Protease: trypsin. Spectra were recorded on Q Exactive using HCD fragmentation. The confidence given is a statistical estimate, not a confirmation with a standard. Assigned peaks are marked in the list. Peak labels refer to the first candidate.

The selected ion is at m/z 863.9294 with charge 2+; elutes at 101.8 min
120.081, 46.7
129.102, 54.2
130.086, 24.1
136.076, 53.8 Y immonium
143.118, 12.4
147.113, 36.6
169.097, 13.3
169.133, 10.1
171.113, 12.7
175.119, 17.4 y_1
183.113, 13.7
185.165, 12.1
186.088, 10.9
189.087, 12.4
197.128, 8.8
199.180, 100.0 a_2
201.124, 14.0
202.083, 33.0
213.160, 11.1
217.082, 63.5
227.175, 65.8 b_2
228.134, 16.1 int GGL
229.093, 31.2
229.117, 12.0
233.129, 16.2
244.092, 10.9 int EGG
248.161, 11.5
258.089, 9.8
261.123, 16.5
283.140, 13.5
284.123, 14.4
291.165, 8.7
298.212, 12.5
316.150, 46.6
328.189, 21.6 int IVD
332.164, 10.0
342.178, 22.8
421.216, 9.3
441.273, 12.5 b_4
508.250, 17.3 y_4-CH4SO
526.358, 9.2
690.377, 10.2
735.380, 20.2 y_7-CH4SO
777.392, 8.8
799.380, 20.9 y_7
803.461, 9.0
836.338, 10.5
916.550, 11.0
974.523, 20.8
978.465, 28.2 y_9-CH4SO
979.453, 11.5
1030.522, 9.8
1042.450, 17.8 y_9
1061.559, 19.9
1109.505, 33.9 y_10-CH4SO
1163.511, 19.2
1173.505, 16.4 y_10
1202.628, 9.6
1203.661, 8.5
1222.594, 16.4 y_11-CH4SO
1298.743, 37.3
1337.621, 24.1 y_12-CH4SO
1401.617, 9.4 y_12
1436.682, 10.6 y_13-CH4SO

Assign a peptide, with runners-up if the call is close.
#1 LIVDLMNEGGLSYM[+15.9949]R: near certain, 99%
Apparently also in the isolation window: SEVLPGEVLLNTNLTK [z=2] - 147.113 -> y_1, 217.082 -> b_2, 248.161 -> y_2, 316.150 -> b_3, 690.377 -> y_6, 803.461 -> y_7, 916.550 -> y_8